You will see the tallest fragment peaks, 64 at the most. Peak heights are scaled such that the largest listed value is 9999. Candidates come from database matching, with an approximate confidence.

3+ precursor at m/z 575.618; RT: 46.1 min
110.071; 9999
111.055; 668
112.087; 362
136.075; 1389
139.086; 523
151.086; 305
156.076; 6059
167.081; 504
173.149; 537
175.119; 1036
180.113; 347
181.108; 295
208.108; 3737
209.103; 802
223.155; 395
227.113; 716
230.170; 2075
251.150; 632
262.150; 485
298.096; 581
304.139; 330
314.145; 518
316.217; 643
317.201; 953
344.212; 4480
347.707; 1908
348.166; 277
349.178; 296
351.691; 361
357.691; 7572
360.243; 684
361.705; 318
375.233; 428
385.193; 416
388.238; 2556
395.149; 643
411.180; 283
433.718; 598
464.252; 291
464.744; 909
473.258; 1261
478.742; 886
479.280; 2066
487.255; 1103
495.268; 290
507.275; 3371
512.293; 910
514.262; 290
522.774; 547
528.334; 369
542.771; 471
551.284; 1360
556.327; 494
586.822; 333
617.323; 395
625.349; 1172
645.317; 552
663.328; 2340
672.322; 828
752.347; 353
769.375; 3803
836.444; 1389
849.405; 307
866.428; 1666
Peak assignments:
y1	156.076
y2	227.113
y3	314.145
b1	317.201
b2	388.238
b4	556.327
y2-H2O	209.103
b5-H3PO4	625.349
b7-H3PO4	836.444
b8-H3PO4^2	487.255
b9-H3PO4^2	522.774
b10-H3PO4^2	551.284
a2	360.243
a4	528.334
imm(H)	110.071
whole tag	230.170
Rank 1: [TMT6plex]-SAPAS[Phospho]PNHAGVLSAH
Match probability: 99%
Molecular formula: C68[13C]4H115N21[15N]O25P; Theoretical neutral mass: 1723.8246 Da; Intensity explained: 37%; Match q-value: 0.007; Organism: Homo sapiens; Precursor neutral mass: 1723.832 Da

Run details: Species of origin: Homo sapiens. Tryptic phosphopeptides enriched by Fe(III)-IMAC, TMT 10-plex labeled, mixed, high pH C18 fractionated; nano LC-MS/MS on Q Exactive, MS2-based TMT quantitation. Protease used: trypsin. Note that the instrument was Q Exactive.